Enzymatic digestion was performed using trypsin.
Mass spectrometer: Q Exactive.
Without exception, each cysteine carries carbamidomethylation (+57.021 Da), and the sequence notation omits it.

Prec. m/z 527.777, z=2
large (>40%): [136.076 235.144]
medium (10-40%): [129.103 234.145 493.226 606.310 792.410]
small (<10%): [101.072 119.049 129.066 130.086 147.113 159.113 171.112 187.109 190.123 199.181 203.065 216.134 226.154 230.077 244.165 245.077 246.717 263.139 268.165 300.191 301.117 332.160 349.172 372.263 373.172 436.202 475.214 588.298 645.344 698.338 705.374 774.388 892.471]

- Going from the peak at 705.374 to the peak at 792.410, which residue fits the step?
  For a gap of 87.036, the match is serine (S), with residue mass 87.032.

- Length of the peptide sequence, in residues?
  Number of residues: 10.

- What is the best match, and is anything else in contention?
  YVSVLGSDSK [0.99]

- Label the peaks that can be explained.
  136.08  imm(Y)
235.14  a2
792.41  y8
606.31  y6
493.23  y5
234.15  y2
129.10  y1-H2O
159.11  int(VS-CO)
332.16  b3-H2O
263.14  b2
187.11  int(VS)
147.11  y1
349.17  y3
373.17  int(LGSD)
436.20  y4
705.37  y7
130.09  y1-NH3
171.11  int(LG)
216.13  y2-H2O
300.19  int(SVL)
588.30  y6-H2O
203.07  int(SD)
475.21  y5-H2O

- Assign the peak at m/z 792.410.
  m/z: 792.410 | Ion: y8 | Description: the last 8 residues (SVLGSDSK), charge 1+

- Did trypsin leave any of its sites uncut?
  It has none.